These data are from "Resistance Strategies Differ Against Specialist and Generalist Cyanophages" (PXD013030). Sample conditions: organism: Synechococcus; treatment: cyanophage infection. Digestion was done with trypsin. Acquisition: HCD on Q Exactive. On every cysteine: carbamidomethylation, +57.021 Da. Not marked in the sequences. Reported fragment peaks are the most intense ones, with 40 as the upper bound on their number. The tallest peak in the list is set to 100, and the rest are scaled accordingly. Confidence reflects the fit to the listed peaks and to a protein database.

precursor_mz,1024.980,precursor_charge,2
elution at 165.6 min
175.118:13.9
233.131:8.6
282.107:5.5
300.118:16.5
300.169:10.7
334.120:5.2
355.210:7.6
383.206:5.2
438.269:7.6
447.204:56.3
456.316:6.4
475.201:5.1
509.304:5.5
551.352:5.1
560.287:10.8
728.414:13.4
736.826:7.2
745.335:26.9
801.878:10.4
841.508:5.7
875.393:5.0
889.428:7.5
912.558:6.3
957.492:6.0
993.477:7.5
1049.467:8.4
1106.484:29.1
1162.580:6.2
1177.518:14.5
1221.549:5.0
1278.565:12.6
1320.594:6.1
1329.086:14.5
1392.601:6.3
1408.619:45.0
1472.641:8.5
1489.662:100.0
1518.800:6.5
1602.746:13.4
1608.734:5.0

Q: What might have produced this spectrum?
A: {"IWM(+15.99)LPNTAGCTNAEEAVR": "secure, 99%"}

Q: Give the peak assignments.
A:
y1	175.118
y8	889.428
y9	1049.467
y10	1106.484
y11	1177.518
y12	1278.565
y13	1392.601
y14	1489.662
y14^2+	745.335
y15	1602.746
y15^2+	801.878
y16^2+	875.393
b2	300.169
b3	447.204
b4	560.287
y14-NH3	1472.641
y14-NH3^2+	736.826
b3-CH4SO	383.206
int. WM(+15.99)	334.120